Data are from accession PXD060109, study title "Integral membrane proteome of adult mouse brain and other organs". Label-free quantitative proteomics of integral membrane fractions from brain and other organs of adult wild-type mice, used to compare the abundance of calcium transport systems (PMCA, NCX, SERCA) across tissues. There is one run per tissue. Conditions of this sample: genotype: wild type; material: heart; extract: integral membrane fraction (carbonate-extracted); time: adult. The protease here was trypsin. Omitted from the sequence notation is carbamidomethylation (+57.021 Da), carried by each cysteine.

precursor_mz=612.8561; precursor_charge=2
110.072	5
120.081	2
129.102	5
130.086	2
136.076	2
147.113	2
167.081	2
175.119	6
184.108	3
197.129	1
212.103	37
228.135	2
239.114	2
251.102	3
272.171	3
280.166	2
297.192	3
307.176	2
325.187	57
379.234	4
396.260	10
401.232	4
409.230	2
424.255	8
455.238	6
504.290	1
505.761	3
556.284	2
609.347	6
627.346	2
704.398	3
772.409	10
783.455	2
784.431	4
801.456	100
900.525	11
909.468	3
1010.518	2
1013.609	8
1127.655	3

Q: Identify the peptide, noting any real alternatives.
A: PNLVPSISNKR (confidence 99%)

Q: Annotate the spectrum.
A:
| m/z | ion |
|---|---|
| 175.119 | y1 |
| 184.108 | a2 |
| 197.129 | internal VP |
| 212.103 | b2 |
| 228.135 | internal NL |
| 297.192 | a3 |
| 307.176 | b3-H2O |
| 325.187 | b3 |
| 396.260 | a4 |
| 401.232 | y7(2+) |
| 424.255 | b4 |
| 504.290 | y4 |
| 627.346 | internal PSISNK |
| 704.398 | y6 |
| 784.431 | y7-NH3 |
| 801.456 | y7 |
| 900.525 | y8 |
| 1013.609 | y9 |
| 1127.655 | y10 |